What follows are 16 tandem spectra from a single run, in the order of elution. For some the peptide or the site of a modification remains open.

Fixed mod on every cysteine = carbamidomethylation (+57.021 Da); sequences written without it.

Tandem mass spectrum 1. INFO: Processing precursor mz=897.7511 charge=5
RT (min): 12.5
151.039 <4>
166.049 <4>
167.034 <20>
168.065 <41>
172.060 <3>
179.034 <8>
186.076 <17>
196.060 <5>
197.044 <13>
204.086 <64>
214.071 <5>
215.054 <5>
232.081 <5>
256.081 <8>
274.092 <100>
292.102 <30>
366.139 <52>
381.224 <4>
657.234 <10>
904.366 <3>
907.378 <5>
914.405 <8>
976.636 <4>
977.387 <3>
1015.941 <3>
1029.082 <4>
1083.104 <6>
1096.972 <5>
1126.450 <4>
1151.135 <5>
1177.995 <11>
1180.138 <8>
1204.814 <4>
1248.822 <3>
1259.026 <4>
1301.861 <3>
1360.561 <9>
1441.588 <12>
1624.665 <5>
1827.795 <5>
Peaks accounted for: no ion series assigned
Call: no reliable match

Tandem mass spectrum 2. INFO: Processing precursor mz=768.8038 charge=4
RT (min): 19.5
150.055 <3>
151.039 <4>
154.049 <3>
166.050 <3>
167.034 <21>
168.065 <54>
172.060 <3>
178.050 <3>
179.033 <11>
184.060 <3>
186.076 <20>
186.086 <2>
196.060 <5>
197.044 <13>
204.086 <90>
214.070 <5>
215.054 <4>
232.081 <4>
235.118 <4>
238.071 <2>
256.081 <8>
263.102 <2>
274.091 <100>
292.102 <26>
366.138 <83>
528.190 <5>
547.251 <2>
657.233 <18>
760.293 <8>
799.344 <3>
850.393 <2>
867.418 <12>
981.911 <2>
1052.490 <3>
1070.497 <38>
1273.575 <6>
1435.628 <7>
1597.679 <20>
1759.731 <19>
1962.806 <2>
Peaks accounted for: 263.10: b_2; 547.25: b_5; 168.07: oxonium HexNAc-2H2O; 186.08: oxonium HexNAc-H2O; 204.09: oxonium HexNAc; 274.09: oxonium NeuAc-H2O; 292.10: oxonium NeuAc; 366.14: oxonium HexHexNAc; 528.19: oxonium Hex2HexNAc; 657.23: oxonium HexHexNAcNeuAc; 799.34: Y4++; 867.42: Y0; 1070.50: Y1; 1273.58: Y2; 1435.63: Y3; 1597.68: Y4; 1759.73: Y5; 186.09: internal-NA
Call: DFVN(HexNAc4Hex5NeuAc2)ASSK (confidence 90%)

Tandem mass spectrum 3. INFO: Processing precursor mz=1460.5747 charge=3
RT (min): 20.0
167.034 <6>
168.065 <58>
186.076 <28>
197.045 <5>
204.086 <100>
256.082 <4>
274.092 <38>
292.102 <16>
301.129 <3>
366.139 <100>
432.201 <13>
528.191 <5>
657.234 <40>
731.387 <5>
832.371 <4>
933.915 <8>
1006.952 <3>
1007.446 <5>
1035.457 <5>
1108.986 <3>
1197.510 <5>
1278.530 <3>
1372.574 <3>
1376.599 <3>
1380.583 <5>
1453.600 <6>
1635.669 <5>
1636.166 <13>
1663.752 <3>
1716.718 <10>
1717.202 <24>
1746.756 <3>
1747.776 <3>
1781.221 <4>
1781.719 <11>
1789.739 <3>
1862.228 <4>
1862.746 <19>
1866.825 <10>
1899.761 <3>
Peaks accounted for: 432.20: y_3; 731.39: y_6; 301.13: b_2; 168.07: oxonium HexNAc-2H2O; 186.08: oxonium HexNAc-H2O; 204.09: oxonium HexNAc; 274.09: oxonium NeuAc-H2O; 292.10: oxonium NeuAc; 366.14: oxonium HexHexNAc; 528.19: oxonium Hex2HexNAc; 657.23: oxonium HexHexNAcNeuAc; 832.37: Y0++; 933.92: Y1++; 1006.95: Y1+Fuc++; 1035.46: Y2++; 1197.51: Y4++; 1278.53: Y5++; 1663.75: Y0; 1866.83: Y1; 1007.45: Y1+Fuc++ isotope
Call: HYTN(HexNAc5Hex6Fuc1NeuAc2)SSQDVTVPCR (confidence 90%)

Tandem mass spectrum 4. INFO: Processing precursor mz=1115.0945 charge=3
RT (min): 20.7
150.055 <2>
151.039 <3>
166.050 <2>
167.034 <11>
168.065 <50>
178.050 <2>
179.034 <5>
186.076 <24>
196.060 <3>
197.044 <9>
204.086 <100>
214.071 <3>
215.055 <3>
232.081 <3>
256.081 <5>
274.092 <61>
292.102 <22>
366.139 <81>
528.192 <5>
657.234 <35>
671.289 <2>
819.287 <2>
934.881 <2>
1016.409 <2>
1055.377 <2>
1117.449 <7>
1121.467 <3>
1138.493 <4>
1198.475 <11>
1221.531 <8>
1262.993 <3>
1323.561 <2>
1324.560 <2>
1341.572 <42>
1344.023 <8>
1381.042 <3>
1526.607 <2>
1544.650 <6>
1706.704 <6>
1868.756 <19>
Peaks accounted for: no ion series assigned
Call: unknown

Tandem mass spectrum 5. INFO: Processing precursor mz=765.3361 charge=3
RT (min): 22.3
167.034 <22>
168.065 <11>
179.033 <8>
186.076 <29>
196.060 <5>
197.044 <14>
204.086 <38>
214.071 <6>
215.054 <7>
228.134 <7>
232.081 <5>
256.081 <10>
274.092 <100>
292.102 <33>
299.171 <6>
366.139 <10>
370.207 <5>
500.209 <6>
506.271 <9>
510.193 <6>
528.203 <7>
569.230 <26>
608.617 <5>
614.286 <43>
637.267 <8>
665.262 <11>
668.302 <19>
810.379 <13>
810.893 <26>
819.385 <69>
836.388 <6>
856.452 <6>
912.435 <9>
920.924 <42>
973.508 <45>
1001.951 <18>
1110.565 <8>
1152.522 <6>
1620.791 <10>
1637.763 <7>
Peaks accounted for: no ion series assigned
Call: not identified

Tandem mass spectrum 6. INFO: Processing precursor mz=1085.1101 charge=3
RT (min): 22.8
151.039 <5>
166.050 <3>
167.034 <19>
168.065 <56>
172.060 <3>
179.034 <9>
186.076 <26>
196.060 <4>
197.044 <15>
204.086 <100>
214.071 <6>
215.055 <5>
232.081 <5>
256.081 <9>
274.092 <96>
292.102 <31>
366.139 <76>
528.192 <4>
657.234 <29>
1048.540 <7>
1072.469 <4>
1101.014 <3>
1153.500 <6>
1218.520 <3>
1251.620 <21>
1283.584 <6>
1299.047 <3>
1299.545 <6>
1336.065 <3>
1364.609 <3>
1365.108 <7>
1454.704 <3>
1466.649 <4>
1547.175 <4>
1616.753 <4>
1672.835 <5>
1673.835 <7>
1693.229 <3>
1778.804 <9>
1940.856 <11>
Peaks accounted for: no ion series assigned
Call: unassigned

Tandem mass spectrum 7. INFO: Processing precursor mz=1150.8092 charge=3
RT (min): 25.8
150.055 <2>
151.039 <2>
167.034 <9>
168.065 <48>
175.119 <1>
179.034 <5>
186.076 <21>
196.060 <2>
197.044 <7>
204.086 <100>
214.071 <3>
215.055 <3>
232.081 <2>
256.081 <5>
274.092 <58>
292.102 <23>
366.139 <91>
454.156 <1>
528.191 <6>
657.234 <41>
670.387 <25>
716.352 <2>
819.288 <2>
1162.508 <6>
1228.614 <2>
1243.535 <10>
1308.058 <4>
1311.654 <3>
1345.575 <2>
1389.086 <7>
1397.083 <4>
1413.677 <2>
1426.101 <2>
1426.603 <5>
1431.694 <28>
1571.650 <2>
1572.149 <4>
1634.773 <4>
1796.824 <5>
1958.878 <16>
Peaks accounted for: 175.12: y_1; 670.39: y_6; 168.07: oxonium HexNAc-2H2O; 186.08: oxonium HexNAc-H2O; 204.09: oxonium HexNAc; 274.09: oxonium NeuAc-H2O; 292.10: oxonium NeuAc; 366.14: oxonium HexHexNAc; 528.19: oxonium Hex2HexNAc; 657.23: oxonium HexHexNAcNeuAc; 716.35: Y1++; 1228.61: Y0; 1431.69: Y1; 1634.77: Y2; 1796.82: Y3; 1958.88: Y4
Call: ENISDPTSPLR plus an N-glycan near 2222 Da; its composition is open (confidence 90%)

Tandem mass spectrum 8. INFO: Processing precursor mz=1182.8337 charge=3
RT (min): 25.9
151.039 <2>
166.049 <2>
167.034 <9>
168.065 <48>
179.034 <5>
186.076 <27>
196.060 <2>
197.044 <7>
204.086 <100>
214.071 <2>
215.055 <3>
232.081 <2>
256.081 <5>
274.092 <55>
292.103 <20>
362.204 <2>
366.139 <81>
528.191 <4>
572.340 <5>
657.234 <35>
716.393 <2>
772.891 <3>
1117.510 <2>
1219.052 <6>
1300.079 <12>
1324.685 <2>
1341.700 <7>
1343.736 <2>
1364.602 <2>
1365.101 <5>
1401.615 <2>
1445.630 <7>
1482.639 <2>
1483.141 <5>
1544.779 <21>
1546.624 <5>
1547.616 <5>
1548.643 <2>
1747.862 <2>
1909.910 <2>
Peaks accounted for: 362.20: y_3; 572.34: y_5; 716.39: y_7; 168.07: oxonium HexNAc-2H2O; 186.08: oxonium HexNAc-H2O; 204.09: oxonium HexNAc; 274.09: oxonium NeuAc-H2O; 292.10: oxonium NeuAc; 366.14: oxonium HexHexNAc; 528.19: oxonium Hex2HexNAc; 657.23: oxonium HexHexNAcNeuAc; 772.89: Y1++; 1117.51: Y5++; 1341.70: Y0; 1544.78: Y1; 1747.86: Y2; 1909.91: Y3
Call: SPDVIN(HexNAc4Hex5NeuAc2)GSPISQK (confidence 90%)

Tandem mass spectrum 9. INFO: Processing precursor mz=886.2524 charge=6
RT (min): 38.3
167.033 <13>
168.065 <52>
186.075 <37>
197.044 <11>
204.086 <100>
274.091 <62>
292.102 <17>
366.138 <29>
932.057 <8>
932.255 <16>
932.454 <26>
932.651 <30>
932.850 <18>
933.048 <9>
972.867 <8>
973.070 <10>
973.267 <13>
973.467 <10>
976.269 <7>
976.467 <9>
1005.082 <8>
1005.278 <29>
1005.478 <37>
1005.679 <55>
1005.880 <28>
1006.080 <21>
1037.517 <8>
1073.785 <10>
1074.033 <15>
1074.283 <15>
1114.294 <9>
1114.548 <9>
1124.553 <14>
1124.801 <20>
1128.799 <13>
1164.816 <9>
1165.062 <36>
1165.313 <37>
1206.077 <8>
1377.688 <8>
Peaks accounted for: no ion series assigned
Call: no peptide assigned

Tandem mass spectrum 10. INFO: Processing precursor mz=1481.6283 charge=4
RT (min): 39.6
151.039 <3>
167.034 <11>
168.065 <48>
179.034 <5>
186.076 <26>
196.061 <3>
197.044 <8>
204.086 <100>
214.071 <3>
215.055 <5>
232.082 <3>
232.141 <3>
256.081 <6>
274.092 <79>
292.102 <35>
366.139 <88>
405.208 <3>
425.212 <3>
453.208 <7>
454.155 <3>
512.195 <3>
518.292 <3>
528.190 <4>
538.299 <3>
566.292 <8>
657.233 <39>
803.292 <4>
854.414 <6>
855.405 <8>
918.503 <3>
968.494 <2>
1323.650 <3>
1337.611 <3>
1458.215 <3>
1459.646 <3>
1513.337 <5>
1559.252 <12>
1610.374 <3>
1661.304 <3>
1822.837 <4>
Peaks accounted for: no ion series assigned
Call: no reliable match

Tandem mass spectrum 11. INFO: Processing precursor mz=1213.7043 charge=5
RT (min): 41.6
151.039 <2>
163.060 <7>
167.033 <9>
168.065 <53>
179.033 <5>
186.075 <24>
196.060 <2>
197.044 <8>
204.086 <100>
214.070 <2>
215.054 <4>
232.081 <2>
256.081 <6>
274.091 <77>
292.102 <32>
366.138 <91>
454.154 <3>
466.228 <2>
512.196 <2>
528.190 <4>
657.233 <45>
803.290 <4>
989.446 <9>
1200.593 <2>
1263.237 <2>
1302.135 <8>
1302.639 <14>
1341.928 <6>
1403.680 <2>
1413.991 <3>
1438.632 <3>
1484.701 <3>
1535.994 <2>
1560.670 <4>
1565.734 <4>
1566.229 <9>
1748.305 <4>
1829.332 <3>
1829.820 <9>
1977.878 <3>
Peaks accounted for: no ion series assigned
Call: none found

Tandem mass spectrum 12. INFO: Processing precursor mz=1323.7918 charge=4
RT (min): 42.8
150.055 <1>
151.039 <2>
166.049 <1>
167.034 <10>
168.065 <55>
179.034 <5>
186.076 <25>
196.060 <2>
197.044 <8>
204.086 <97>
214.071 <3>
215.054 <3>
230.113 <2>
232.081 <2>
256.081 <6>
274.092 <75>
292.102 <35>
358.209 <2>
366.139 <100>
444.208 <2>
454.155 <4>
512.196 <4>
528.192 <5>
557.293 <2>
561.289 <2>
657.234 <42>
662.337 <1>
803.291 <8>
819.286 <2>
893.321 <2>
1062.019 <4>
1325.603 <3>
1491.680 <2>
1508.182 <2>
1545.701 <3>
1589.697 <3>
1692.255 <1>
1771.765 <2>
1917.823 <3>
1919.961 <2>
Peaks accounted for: 358.21: y_3; 444.21: b_4; 557.29: b_5; 1545.70: b_13-NH3; 168.07: oxonium HexNAc-2H2O; 186.08: oxonium HexNAc-H2O; 204.09: oxonium HexNAc; 274.09: oxonium NeuAc-H2O; 292.10: oxonium NeuAc; 366.14: oxonium HexHexNAc; 512.20: oxonium HexHexNAcFuc; 528.19: oxonium Hex2HexNAc; 657.23: oxonium HexHexNAcNeuAc; 1062.02: Y1++; 1325.60: Y4++; 1919.96: Y0
Call: SVQEIQATFFYFTPN(HexNAc6Hex7Fuc1NeuAc3)K (confidence 90%)

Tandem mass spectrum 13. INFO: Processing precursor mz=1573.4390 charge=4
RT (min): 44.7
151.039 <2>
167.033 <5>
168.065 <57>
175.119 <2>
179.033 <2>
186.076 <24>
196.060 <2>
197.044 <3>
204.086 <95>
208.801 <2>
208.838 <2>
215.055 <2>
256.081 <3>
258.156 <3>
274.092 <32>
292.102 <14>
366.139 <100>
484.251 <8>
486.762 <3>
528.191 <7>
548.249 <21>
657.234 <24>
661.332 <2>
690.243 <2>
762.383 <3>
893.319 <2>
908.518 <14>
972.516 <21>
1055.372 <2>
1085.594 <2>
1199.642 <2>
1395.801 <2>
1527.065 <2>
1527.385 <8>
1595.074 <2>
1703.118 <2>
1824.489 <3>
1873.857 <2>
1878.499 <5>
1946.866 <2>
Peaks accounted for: no ion series assigned
Call: no confident match

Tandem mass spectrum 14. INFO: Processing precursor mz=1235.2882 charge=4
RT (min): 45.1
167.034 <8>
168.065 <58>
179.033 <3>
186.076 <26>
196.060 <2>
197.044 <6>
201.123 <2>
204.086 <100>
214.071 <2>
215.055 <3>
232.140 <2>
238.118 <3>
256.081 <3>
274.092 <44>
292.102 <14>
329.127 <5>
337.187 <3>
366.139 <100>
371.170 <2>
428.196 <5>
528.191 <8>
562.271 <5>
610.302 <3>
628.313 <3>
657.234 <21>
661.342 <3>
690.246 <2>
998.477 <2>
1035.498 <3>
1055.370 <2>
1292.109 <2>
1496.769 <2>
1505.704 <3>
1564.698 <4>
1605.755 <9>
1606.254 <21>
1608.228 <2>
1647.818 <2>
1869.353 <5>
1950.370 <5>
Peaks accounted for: 232.14: y_2; 562.27: y_5; 661.34: y_6; 1035.50: y_9; 201.12: b_2; 628.31: b_6; 998.48: b_9; 610.30: b_6-H2O; 168.07: oxonium HexNAc-2H2O; 186.08: oxonium HexNAc-H2O; 204.09: oxonium HexNAc; 366.14: oxonium HexHexNAc; 528.19: oxonium Hex2HexNAc; 1605.76: Y1++; 1869.35: Y4++; 1950.37: Y5++; 329.13: internal-PAC; 371.17: internal-PWS; 428.20: internal-PACV; 1606.25: Y1++ isotope
Call: SIPACVPWSPYLFQPNDTCIVSGWGR, glycosylated (about 1931 Da of glycan, composition uncertain) (confidence 90%)

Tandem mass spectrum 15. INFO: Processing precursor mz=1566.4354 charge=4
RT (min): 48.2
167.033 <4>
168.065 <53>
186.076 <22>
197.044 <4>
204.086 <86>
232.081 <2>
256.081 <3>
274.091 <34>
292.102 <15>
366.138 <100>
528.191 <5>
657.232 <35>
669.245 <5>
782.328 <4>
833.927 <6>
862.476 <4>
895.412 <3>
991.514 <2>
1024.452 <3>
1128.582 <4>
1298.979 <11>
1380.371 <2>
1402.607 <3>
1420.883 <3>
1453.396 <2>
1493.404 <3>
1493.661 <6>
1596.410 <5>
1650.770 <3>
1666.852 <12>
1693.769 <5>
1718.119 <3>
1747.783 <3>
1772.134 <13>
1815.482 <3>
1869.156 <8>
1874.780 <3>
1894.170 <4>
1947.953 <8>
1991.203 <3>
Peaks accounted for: no ion series assigned
Call: unassigned

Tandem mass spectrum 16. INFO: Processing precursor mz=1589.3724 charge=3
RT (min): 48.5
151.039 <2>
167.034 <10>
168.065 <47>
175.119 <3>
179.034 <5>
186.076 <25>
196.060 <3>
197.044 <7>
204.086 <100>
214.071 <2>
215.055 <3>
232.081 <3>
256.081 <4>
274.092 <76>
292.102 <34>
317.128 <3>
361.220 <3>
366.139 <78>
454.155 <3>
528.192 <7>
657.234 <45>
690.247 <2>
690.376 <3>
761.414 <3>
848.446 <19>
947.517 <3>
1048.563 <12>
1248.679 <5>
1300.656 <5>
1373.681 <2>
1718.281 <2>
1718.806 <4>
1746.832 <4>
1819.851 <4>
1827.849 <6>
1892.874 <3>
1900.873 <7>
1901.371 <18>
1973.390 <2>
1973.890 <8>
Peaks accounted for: 175.12: y_1; 361.22: y_3; 690.38: y_6; 761.41: y_7; 848.45: y_8; 947.52: y_9; 1048.56: y_10; 1248.68: y_12; 317.13: b_3; 168.07: oxonium HexNAc-2H2O; 186.08: oxonium HexNAc-H2O; 204.09: oxonium HexNAc; 274.09: oxonium NeuAc-H2O; 292.10: oxonium NeuAc; 366.14: oxonium HexHexNAc; 528.19: oxonium Hex2HexNAc; 657.23: oxonium HexHexNAcNeuAc; 1300.66: Y1++; 1373.68: Y1+Fuc++
Call: GCVLLSYLNETVTVSASLESVR, glycosylated (about 2368 Da of glycan, composition uncertain), taking the precursor as the M+1 isotope peak (confidence 90%)

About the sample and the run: Sample details: material: plasma. Proteolysis: trypsin. Precursor fragmentation: HCD.